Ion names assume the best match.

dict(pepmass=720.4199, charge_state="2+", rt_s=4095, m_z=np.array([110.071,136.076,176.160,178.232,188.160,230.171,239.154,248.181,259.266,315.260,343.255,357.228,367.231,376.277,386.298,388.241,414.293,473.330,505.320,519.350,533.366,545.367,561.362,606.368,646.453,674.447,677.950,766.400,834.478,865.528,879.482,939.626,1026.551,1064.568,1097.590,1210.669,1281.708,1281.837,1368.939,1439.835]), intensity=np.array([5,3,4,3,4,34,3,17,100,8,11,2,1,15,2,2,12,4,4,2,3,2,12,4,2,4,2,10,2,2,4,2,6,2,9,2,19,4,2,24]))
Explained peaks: {"y1": 376.277, "y2": 505.320, "y3": 606.368, "y4": 766.400, "y5": 879.482, "y6": 1026.551, "y7": 1097.590, "b1": 343.255, "b2": 414.293, "b3": 561.362, "b4": 674.447, "b5": 834.478, "b7": 1064.568, "a1": 315.260, "a2": 386.298, "a3": 533.366, "a4": 646.453, "prec": 1439.835, "tag ion": 230.171}
Peptide call: [+229.1629]-LAFIC[+57.0215]TEK[+229.1629] (confidence 99%)
Molecular formula: C60[13C]8H112N12[15N]2O17S | Mass error: -0.5 ppm | Bonds covered: 7 of 7 | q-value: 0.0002 | Protein match: Putative glycosyltransferase YtcC (ytcC, O34413) | Organism: Bacillus subtilis | Observed mass: 1438.825 Da

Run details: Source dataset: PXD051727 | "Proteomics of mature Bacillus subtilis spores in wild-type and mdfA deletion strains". The sample comes from Bacillus subtilis PY79. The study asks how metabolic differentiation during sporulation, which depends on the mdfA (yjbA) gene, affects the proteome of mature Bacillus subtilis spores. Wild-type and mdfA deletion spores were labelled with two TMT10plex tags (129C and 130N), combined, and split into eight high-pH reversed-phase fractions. Conditions of this sample: strain: PY79; material: mature spores; extract: high pH reversed-phase peptide fraction; fraction: 7. Peptides were generated by digestion with trypsin. Spectra were acquired on Orbitrap Fusion.